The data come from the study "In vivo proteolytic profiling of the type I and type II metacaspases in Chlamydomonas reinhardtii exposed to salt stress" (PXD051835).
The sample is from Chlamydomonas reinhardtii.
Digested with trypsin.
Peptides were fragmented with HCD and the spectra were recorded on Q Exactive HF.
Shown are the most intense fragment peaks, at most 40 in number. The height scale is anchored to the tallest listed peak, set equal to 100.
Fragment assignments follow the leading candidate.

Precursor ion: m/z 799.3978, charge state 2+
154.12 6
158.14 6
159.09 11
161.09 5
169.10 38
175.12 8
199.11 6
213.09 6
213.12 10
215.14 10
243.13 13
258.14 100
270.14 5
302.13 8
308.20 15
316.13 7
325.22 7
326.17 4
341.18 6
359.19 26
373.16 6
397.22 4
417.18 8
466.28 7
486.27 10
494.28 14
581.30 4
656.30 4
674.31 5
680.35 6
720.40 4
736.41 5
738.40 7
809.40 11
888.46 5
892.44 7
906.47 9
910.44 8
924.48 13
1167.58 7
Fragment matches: 159.09 (immonium W), 161.09 (y2), 169.10 (int PA), 199.11 (int TP), 215.14 (a2), 243.13 (b2), 258.14 (y3), 270.14 (int TPA), 308.20 (int PPL), 316.13 (int WE), 326.17 (b3-H2O), 341.18 (y4-H2O), 359.19 (y4), 373.16 (int WW), 397.22 (int PLW), 417.18 (int WET), 494.28 (int PPLW), 656.30 (y6-H2O), 674.31 (y6), 680.35 (int PPLWW), 738.40 (b7), 809.40 (int PPLWWE), 906.47 (b8-H2O), 924.48 (b8), 1167.58 (y10)
Peptide candidates: {"LETSPPLWWETPAA": "99%"}
Modified residues: none; Mass error: -0.9 ppm; Explained intensity: 77%; Cleavages seen: 7 of 13; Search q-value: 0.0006; Protein: Methionine aminopeptidase (CHLRE_06g279750v5, A8J1Z0); Location: 370-383